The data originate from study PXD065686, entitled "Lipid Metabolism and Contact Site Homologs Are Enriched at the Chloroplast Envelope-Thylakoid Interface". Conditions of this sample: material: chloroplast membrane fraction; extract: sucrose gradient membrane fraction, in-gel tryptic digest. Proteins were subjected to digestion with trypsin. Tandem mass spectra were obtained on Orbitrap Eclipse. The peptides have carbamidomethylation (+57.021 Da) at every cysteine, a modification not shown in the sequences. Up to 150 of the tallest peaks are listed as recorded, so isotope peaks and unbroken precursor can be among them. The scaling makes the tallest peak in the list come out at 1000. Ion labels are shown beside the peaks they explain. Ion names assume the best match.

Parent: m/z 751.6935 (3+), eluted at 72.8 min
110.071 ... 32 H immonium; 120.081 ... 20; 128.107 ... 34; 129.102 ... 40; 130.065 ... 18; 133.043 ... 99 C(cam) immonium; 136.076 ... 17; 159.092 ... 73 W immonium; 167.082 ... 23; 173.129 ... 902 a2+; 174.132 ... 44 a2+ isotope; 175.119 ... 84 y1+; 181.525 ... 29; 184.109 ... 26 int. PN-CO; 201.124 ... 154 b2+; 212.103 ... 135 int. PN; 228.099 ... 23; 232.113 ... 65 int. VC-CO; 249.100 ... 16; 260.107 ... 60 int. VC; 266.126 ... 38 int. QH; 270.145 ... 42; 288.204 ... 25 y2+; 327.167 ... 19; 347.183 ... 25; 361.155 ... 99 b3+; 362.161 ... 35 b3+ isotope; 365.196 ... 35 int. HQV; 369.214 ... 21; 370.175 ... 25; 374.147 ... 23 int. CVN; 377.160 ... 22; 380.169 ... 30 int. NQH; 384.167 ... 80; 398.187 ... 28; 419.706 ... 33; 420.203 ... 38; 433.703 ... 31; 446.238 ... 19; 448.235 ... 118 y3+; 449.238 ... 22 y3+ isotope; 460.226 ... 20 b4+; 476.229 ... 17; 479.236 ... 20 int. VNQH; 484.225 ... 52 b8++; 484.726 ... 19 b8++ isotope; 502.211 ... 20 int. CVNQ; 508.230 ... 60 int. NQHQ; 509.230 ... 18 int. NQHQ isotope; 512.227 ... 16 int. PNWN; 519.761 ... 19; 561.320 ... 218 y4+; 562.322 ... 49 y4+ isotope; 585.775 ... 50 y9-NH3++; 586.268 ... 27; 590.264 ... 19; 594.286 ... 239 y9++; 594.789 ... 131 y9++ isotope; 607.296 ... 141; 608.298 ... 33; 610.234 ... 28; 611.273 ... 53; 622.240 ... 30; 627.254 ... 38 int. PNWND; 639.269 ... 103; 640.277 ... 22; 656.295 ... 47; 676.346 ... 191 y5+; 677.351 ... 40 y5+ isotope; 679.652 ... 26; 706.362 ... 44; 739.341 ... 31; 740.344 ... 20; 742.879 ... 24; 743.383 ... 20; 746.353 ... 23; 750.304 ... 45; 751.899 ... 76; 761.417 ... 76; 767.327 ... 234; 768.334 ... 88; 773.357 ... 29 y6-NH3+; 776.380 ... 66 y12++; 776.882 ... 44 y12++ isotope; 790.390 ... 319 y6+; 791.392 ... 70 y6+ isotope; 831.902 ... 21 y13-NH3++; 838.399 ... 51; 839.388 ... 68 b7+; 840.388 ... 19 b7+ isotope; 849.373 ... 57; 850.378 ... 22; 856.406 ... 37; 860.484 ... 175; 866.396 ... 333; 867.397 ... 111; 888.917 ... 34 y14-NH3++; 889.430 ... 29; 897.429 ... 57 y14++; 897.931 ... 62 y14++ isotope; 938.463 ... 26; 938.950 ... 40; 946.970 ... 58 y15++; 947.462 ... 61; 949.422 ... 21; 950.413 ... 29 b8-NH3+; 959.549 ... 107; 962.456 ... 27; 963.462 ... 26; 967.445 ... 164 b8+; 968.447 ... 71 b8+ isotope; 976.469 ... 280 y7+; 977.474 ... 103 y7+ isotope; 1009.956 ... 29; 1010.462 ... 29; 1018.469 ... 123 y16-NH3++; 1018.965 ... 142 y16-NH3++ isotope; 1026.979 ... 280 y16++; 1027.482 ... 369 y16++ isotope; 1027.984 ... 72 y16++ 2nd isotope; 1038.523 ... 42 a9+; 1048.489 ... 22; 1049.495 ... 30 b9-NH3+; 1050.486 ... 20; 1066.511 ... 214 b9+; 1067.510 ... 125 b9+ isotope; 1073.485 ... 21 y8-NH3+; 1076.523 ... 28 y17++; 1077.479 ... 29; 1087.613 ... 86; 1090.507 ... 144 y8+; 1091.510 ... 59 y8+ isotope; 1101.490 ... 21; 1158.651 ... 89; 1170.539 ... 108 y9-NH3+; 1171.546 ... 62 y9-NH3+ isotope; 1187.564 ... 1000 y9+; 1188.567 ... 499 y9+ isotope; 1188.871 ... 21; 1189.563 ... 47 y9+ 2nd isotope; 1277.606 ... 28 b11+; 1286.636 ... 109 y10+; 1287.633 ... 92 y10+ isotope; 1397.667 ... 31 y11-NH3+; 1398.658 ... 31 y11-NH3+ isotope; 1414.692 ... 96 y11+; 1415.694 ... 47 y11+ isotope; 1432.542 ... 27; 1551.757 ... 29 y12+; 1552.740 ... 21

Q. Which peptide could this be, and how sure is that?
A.
1. TVCVNQHQVPNWNDICLR | 99%

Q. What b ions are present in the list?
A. b2, b3, b4, b7, b8, b9 and b11.

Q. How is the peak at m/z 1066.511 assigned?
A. The peak at m/z 1066.511 comes from b9+, that is, the first 9 residues (TVCVNQHQV), charge 1+.

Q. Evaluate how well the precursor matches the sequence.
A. The deviation from the calculated m/z of 751.6932 is +0.3 ppm.

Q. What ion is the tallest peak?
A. The m/z 1187.564 peak is y9+, meaning the last 9 residues (PNWNDICLR), charge 1+.